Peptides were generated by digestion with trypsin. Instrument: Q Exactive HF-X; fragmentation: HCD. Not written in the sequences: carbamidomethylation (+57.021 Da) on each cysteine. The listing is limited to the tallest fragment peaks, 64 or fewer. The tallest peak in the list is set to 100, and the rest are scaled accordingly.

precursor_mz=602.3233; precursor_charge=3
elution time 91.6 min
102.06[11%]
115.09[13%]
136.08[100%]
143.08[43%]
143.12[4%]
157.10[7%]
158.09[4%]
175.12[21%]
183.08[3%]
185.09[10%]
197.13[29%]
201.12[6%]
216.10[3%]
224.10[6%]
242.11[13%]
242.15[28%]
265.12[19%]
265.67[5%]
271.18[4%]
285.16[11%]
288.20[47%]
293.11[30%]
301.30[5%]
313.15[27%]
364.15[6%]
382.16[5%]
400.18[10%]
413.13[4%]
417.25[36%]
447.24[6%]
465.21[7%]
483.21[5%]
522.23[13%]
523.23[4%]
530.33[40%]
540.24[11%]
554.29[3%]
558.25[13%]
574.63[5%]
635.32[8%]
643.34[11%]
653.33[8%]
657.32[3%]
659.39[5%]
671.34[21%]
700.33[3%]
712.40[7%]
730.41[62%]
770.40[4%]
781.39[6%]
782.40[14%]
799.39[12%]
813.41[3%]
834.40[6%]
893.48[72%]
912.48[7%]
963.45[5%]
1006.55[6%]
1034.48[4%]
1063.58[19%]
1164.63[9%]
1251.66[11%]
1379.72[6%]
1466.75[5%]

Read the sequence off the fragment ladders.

The precursor ion at m/z 602.3233 carries charge 3+, so its neutral mass is 1803.948 Da.

y ladder, read from the C-terminal end, beginning with water plus a proton (19.018):
y1 175.12: +156.10 = R
y2 288.20: +113.08 = L/I
y3 417.25: +129.05 = E
y4 530.33: +113.08 = L/I
y6 730.41: +200.08 = a gap (could be A + E, in either order)
y7 893.48: +163.07 = Y
y8 1006.55: +113.07 = L/I
y9 1063.58: +57.03 = G
y10 1164.63: +101.05 = T
y11 1251.66: +87.03 = S
y ion 1379.72: +128.06 = a gap (could be Q, or A + G, in either order)
y ion 1466.75: +87.03 = S
MH+ - last y ion: 338.21 = a gap that this step does not resolve

b ions read from the N-terminal end; the starting point is a proton (1.007):
b2 143.08: +142.07 = tentatively A + A
b3 242.15: +99.07 = V
b ion 554.29: +312.14 = a gap that this step does not resolve
b ion 799.39: +245.10 = a gap (could be M + N, in either order)
b ion 912.48: +113.09 = L/I

Across the two ladders, b 242.15 to the complement of y 1466.75: 97.06 = P

Together the steps give [142.07 Da]VPS[128.06 Da]STGLY[200.08 Da]LELR, with each open stretch written as its mass. I and L are not distinguished.

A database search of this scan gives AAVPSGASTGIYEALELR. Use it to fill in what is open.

Gap 142.07 -> AA (142.074)
Gap 128.06 -> GA (128.059)
Gap 200.08 -> EA (200.080)
The peptide's calculated mass is 1803.937 Da.

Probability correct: 99%
Fragment assignments: 175.12 (y1), 288.20 (y2), 417.25 (y3), 530.33 (y4), 265.67 (y4^2), 730.41 (y6), 893.48 (y7), 447.24 (y7^2), 1006.55 (y8), 1063.58 (y9), 1164.63 (y10), 1251.66 (y11), 1379.72 (y13), 1466.75 (y14), 782.40 (y15^2), 143.08 (b2), 242.15 (b3), 554.29 (b7), 799.39 (b10), 912.48 (b11), 158.09 (y1-NH3), 271.18 (y2-NH3), 712.40 (y6-H2O), 781.39 (b10-H2O), 115.09 (a2), 157.10 (PS-CO internal), 185.09 (PS internal), 197.13 (VP internal), 216.10 (SGA internal), 224.10 (PSG-H2O internal), 242.11 (PSG internal), 265.12 (YE-CO internal), 293.11 (YE internal), 313.15 (PSGA internal), 364.15 (YEA internal), 400.18 (PSGAS internal), 102.06 (immonium E), 136.08 (immonium Y)